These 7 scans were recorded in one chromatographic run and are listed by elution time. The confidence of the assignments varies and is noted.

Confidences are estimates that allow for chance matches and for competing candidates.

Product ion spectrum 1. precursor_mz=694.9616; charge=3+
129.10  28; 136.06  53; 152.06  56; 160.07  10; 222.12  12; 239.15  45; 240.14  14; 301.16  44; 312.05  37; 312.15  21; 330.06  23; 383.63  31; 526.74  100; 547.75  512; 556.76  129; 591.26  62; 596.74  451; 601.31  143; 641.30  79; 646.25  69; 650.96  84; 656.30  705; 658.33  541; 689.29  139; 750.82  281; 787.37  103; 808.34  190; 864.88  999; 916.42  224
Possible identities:
  QKIDDRDS[Phospho]EEEGPSNQR 0.90
Modified residues: phosphorylation on S8
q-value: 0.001
Organism: Mus musculus
Fragment matches:
129.10  28 = none; 136.06  53 = none; 152.06  56 = none; 160.07  10 = none; 222.12  12 = none; 239.15  45 = b2-18; 240.14  14 = b2-17; 301.16  44 = y5^2; 312.05  37 = none; 312.15  21 = none; 330.06  23 = none; 383.63  31 = none; 526.74  100 = none; 547.75  512 = none; 556.76  129 = none; 591.26  62 = none; 596.74  451 = none; 601.31  143 = y5; 641.30  79 = y6-17; 646.25  69 = none; 650.96  84 = none; 656.30  705 = none; 658.33  541 = y6; 689.29  139 = p-17^3; 750.82  281 = y13-98^2; 787.37  103 = y7; 808.34  190 = y14-98^2; 864.88  999 = y15-98^2; 916.42  224 = y8

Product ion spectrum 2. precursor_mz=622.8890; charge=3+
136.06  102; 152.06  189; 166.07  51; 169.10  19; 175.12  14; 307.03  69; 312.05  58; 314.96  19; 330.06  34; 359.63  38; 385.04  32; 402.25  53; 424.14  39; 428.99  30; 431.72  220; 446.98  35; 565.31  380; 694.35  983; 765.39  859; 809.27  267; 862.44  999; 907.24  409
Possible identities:
  GS[Phospho]HC[Carbamidomethyl]SGS[Phospho]GDPAEYNLR 0.40
  GS[Phospho]HC[Carbamidomethyl]S[Phospho]GSGDPAEYNLR 0.35
  GSHC[Carbamidomethyl]S[Phospho]GS[Phospho]GDPAEYNLR 0.10
Fragment matches (best match):
136.06  102 = none; 152.06  189 = none; 166.07  51 = none; 169.10  19 = int PA; 175.12  14 = y1; 307.03  69 = none; 312.05  58 = none; 314.96  19 = none; 330.06  34 = none; 359.63  38 = none; 385.04  32 = none; 402.25  53 = y3; 424.14  39 = b4-98; 428.99  30 = none; 431.72  220 = y7^2; 446.98  35 = none; 565.31  380 = y4; 694.35  983 = y5; 765.39  859 = y6; 809.27  267 = none; 862.44  999 = y7; 907.24  409 = b9-98

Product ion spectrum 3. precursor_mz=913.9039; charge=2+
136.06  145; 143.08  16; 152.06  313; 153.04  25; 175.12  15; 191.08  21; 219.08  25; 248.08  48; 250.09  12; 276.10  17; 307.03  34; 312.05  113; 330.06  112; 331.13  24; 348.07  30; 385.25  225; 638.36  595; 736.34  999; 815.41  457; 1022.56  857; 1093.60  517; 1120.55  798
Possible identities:
  SMGTGDSAGVEVPSS[Phospho]PLR 0.80
  SMGTGDSAGVEVPS[Phospho]SPLR 0.10
Organism: Mus musculus
Fragment matches (best match):
136.06  145 = none; 143.08  16 = none; 152.06  313 = none; 153.04  25 = none; 175.12  15 = y1; 191.08  21 = a2; 219.08  25 = b2; 248.08  48 = none; 250.09  12 = none; 276.10  17 = b3; 307.03  34 = none; 312.05  113 = none; 330.06  112 = none; 331.13  24 = int GTGD; 348.07  30 = none; 385.25  225 = y3; 638.36  595 = y6-98; 736.34  999 = y6; 815.41  457 = none; 1022.56  857 = y10-98; 1093.60  517 = y11-98; 1120.55  798 = y10

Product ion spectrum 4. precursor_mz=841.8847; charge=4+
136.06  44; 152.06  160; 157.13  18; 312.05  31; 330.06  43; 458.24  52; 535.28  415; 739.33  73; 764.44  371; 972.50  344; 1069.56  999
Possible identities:
  ALETMAEQTTDVVHS[Phospho]PSTDTTPGPDTEAALAK 0.30
  ALETMAEQTTDVVHSPS[Phospho]TDTTPGPDTEAALAK 0.05
  ALETMAEQTTDVVHSPSTDTT[Phospho]PGPDTEAALAK 0.05
Fragment matches (best match):
136.06  44 = none; 152.06  160 = none; 157.13  18 = a2; 312.05  31 = none; 330.06  43 = none; 458.24  52 = y9^2; 535.28  415 = y11^2; 739.33  73 = none; 764.44  371 = none; 972.50  344 = y10; 1069.56  999 = y11

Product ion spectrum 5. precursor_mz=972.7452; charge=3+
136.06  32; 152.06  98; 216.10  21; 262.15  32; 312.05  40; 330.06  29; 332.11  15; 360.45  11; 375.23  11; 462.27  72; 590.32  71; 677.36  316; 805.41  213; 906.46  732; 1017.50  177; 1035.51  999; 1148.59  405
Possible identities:
  SQS[Phospho]SEGVSSLSSS[Phospho]PSNSLETQSQSLSR 0.10
  SQSS[Phospho]EGVSSLSSS[Phospho]PSNSLETQSQSLSR 0.10
  SQSSEGVS[Phospho]SLSSS[Phospho]PSNSLETQSQSLSR 0.05
  SQSSEGVSS[Phospho]LSSS[Phospho]PSNSLETQSQSLSR 0.05
Fragment matches (best match):
136.06  32 = none; 152.06  98 = none; 216.10  21 = b2; 262.15  32 = y2; 312.05  40 = none; 330.06  29 = none; 332.11  15 = none; 360.45  11 = none; 375.23  11 = y3; 462.27  72 = y4; 590.32  71 = y5; 677.36  316 = y6; 805.41  213 = y7; 906.46  732 = y8; 1017.50  177 = y9-18; 1035.51  999 = y9; 1148.59  405 = y10

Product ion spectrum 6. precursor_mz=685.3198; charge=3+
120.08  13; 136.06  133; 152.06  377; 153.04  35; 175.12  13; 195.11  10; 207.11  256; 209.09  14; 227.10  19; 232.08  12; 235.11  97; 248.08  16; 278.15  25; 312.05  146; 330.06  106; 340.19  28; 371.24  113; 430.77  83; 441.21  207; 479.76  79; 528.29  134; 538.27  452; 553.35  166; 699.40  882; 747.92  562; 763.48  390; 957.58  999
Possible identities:
  SFEPPPYT[Phospho]PPPILS[Phospho]PVR 0.75
  SFEPPPY[Phospho]TPPPILS[Phospho]PVR 0.10
  S[Phospho]FEPPPYTPPPILS[Phospho]PVR 0.05
Organism: Mus musculus
Fragment matches (best match):
120.08  13 = imm. F; 136.06  133 = none; 152.06  377 = none; 153.04  35 = none; 175.12  13 = y1; 195.11  10 = int PP; 207.11  256 = a2; 209.09  14 = int EP-18; 227.10  19 = int EP; 232.08  12 = none; 235.11  97 = b2; 248.08  16 = none; 278.15  25 = none; 312.05  146 = none; 330.06  106 = none; 340.19  28 = none; 371.24  113 = y3; 430.77  83 = y8-98^2; 441.21  207 = none; 479.76  79 = y8^2; 528.29  134 = y9^2; 538.27  452 = none; 553.35  166 = y5-98; 699.40  882 = none; 747.92  562 = none; 763.48  390 = y7-98; 957.58  999 = y9-98

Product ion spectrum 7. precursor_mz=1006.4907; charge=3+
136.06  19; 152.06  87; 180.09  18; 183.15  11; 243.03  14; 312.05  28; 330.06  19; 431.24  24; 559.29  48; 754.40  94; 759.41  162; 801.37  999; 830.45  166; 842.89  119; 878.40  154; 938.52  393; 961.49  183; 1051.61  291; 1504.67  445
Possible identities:
  LPLTEAELALIAT[Phospho]PPEDSDMASLQQQR 0.90
Modified residues: phosphorylation on T13
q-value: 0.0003
Organism: Mus musculus
Fragment matches:
136.06  19 = none; 152.06  87 = none; 180.09  18 = none; 183.15  11 = a2; 243.03  14 = none; 312.05  28 = none; 330.06  19 = none; 431.24  24 = y3; 559.29  48 = y4; 754.40  94 = b7; 759.41  162 = y6; 801.37  999 = y14^2; 830.45  166 = y7; 842.89  119 = y15-98^2; 878.40  154 = y16-98^2; 938.52  393 = b9; 961.49  183 = y8; 1051.61  291 = b10; 1504.67  445 = y13

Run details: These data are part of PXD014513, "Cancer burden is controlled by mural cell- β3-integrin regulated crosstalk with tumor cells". Sample source (organism): Mus musculus. Conditions of this sample: extract: TiO2 phosphopeptide enrichment. The digesting enzyme was trypsin. Instrument = Q Exactive Plus.